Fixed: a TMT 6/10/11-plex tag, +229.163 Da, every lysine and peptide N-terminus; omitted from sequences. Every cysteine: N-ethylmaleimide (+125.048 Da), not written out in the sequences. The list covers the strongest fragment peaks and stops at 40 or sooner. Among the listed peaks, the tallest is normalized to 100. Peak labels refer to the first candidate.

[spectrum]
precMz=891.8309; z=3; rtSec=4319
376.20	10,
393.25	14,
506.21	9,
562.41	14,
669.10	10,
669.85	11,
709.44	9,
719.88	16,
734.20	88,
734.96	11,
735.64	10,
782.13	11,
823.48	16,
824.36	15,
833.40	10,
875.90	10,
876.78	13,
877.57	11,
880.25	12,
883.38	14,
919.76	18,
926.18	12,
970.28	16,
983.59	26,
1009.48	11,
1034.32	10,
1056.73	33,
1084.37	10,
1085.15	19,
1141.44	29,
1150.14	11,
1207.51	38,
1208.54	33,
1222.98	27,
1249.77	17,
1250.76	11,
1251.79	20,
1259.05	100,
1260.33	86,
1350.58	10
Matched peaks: y1 +K at 376.20, y2 +W at 562.41, y3 +F at 709.44, y4 +N at 823.48, y5 +W at 1009.48, y7 +PT at 1207.51, y8^2 +E at 669.10, y10^2 +GK at 875.90, y11^2 +S at 919.76, y12^2 +T at 970.28, y13^2 +Q at 1034.32, y15^2 +LT at 1141.44, b1 +Y at 393.25, b2 +L at 506.21, b8^2 at 669.85, b9^2 +E at 734.20, b11^2 +PT at 833.40, b12^2 +W at 926.18, b14^2 +NF at 1056.73, y7 13C at 1208.54
Interpretation: YLTQTSGKEPTWNFWK
Estimated confidence: high, 99%
PTMs: only the fixed ones
Formula: C118[13C]12H192N25[15N]3O32
Calculated monoisotopic mass: 2672.4571 Da
Mass error: +5.1 ppm
Bonds covered: 13 of 15
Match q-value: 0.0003
Measured neutral mass: 2672.471 Da

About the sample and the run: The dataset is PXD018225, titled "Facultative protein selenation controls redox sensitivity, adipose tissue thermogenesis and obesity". Source species: Mus musculus. Protease for the digest: trypsin. The instrument in this experiment was LTQ Orbitrap Velos; ions were fragmented by CID. Fragment tolerance: 0.5 m/z.